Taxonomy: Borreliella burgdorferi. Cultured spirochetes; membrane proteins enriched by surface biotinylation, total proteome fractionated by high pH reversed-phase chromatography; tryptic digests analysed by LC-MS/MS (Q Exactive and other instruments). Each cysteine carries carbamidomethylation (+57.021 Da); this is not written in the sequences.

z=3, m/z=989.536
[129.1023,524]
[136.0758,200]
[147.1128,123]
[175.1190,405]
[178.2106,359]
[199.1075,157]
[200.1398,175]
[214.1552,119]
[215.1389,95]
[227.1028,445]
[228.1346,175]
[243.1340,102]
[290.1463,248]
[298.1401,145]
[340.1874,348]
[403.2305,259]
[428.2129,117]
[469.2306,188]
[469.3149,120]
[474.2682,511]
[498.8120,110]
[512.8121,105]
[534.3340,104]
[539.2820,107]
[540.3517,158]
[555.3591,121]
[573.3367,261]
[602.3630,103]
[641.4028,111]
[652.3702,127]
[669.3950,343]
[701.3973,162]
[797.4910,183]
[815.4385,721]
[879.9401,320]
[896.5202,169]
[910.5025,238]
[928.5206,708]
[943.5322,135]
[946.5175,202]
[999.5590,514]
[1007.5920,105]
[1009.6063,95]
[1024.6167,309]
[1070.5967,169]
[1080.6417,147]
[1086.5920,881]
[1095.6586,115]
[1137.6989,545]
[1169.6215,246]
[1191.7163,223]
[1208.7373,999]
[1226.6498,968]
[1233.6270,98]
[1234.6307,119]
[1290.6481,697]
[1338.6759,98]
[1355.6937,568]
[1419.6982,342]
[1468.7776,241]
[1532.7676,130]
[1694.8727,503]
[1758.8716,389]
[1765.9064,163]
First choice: KAIENIKNIIAPELEGM[+15.9949]SALNQVAIDR
ID confidence: very high
Formula: C128H220N36O42S
Matched intensity: 82%
Measured neutral mass: 2965.586 Da
Order not shown by the fragments: K1-A2, I3-I6, N8-I9, P12-E13
Peak annotations: y1 at 175.1190; internal PE-CO at 199.1075; b2 at 200.1398; internal IE-CO at 215.1389; internal PE at 227.1028; internal NI at 228.1346; internal IE at 243.1340; y2 at 290.1463; internal APE at 298.1401; internal PEL at 340.1874; y3 at 403.2305; internal AIEN at 428.2129; internal PELE at 469.2306; internal IKNI at 469.3149; y4 at 474.2682; b9²⁺ at 512.8121; b5-NH3 at 539.2820; y5 at 573.3367; a6 at 641.4028; b6-NH3 at 652.3702; b6 at 669.3950; y6 at 701.3973; b7 at 797.4910; y7 at 815.4385; y16²⁺ at 879.9401; y8 at 928.5206; y9 at 999.5590; b9-NH3 at 1007.5920; b9 at 1024.6167; y10 at 1086.5920; b10 at 1137.6989; y11-CH4SO at 1169.6215; b11-NH3 at 1191.7163; b11 at 1208.7373; y12-CH4SO at 1226.6498; y11 at 1233.6270; y11 isotope at 1234.6307; y12 at 1290.6481; y13-CH4SO at 1355.6937; y13 at 1419.6982; y14-CH4SO at 1468.7776; y14 at 1532.7676; y16-CH4SO at 1694.8727; y16 at 1758.8716; y17-CH4SO at 1765.9064